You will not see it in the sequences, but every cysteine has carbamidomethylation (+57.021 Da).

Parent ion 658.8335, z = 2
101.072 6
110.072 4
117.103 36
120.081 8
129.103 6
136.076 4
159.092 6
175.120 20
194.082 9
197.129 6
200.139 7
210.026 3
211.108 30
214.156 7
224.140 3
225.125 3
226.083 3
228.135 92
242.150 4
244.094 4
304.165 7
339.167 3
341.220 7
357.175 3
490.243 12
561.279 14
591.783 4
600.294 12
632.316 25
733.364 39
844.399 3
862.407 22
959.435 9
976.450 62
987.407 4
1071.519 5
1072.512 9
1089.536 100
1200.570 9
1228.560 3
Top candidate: VQLNETAAWER
Est. probability: 0.99
Modified residues: none
Chemical formula: C57H89N17O19
Calculated monoisotopic mass: 1315.6521 Da
Error: +0.3 ppm
Share of listed intensity explained: 84%
Bonds covered: 9 of 10
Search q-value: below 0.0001
Assigned peaks:
101.072	imm(Q)
159.092	imm(W)
175.120	y1
200.139	a2
211.108	b2-NH3
214.156	internal-QL-CO
226.083	internal-NE-H2O
228.135	b2
242.150	internal-QL
244.094	internal-NE
304.165	y2
339.167	internal-LNE-H2O
341.220	b3
357.175	internal-LNE
490.243	y3
561.279	y4
600.294	y10-H2O(2+)
632.316	y5
733.364	y6
844.399	y7-H2O
862.407	y7
976.450	y8
1071.519	y9-H2O
1072.512	y9-NH3
1089.536	y9
1200.570	y10-NH3

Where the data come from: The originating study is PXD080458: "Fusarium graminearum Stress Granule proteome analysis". The sample analysed here came from Fusarium graminearum. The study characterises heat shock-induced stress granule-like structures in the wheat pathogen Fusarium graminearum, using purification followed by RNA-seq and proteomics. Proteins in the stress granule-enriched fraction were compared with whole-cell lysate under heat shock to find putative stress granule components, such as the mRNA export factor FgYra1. Sample details: extract: stress granule-enriched fraction. The protease here was trypsin. Measured on Q Exactive.